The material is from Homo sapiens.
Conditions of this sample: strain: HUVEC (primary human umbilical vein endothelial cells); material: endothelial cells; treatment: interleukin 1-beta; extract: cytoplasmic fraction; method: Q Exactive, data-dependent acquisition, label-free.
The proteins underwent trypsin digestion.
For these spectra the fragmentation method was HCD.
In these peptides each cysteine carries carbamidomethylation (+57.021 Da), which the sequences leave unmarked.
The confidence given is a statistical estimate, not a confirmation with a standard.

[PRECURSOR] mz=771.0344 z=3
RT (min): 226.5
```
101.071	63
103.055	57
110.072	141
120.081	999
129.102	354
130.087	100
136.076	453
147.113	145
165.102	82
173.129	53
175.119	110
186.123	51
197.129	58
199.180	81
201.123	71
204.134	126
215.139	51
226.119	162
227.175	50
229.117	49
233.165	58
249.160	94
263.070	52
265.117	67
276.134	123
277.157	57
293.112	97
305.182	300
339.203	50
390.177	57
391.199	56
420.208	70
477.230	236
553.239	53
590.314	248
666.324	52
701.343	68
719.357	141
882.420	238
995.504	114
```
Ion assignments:
- 147.113: y1
- 204.134: y2
- 305.182: y3
- 420.208: y4
- 477.230: y5
- 590.314: y6
- 719.357: y7
- 882.420: y8
- 995.504: y9
- 276.134: b2
- 390.177: b3
- 553.239: b4
- 666.324: b5
- 129.102: y1-H2O
- 130.087: y1-NH3
- 186.123: y2-H2O
- 701.343: y7-H2O
- 199.180: int LL-CO
- 227.175: int LL
- 249.160: int YL-CO
- 263.070: int M(+15.99)D
- 265.117: int YE-CO
- 277.157: int YL
- 293.112: int YE
- 391.199: int NYL
- 101.071: Q immonium
- 120.081: F immonium
- 136.076: Y immonium
Assignment: FQNYLAM(+15.99)DGFLLYELGDTGK (0.99)
Modifications: oxidation on M7 | Formula: C106H155N23O33S | Calculated mass: 2310.0878 Da | Precursor mass error: -2.8 ppm | Intensity explained: 83% | Bonds covered: 13 of 19 | Organism: Homo sapiens | Observed mass: 2310.081 Da